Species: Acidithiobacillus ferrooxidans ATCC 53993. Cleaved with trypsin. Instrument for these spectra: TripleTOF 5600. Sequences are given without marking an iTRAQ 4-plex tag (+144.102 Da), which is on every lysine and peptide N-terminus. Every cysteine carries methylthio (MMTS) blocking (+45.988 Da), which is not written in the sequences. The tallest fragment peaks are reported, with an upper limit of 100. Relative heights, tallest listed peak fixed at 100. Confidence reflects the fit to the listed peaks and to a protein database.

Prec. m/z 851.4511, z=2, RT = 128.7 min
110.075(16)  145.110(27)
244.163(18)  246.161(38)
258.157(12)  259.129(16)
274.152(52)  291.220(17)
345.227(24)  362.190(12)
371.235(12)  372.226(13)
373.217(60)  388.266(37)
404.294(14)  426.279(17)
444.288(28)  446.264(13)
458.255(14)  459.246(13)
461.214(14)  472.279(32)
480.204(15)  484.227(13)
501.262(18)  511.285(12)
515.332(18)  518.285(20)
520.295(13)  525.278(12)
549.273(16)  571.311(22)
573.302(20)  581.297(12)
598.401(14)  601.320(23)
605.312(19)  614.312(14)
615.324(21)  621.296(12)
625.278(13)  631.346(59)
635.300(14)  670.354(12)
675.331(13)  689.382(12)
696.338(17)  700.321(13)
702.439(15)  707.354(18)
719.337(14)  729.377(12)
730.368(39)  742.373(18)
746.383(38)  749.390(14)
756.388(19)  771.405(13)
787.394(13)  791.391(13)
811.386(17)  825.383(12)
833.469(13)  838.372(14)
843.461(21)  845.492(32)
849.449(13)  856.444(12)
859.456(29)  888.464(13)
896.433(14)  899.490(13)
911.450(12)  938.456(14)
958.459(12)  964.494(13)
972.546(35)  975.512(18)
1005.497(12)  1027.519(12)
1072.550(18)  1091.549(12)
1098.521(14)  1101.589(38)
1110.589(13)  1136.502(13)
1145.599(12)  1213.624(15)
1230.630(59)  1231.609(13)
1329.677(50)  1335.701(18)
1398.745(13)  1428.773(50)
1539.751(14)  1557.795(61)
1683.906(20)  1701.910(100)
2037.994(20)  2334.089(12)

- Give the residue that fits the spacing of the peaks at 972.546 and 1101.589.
  A difference of 129.043 is observed; it matches glutamate (E), residue mass 129.043.

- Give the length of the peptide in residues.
  14 residues in total.

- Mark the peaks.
  * 1701.910 = prec+
* 373.217 = b2+
* 631.346 = y6+
* 1230.630 = y11+
* 274.152 = b1+
* 1329.677 = y12+
* 1428.773 = y13+
* 730.368 = b5+
* 746.383 = y7+
* 1101.589 = y10+
* 246.161 = a1+
* 972.546 = y9+
* 859.456 = y8+
* 444.288 = a3+
* 145.110 = intact tag
* 345.227 = a2+
* 601.320 = b4+
* 843.461 = b6+
* 1213.624 = y11-NH3+

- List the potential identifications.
  EVVEELLDNGLTAR, 99%

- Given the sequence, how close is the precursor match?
  The error is -11.2 ppm, given a calculated m/z of 851.4606.

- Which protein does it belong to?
  RNA polymerase sigma factor RpoD (rpoD, A0A2W1KEA3), residues 553 to 566.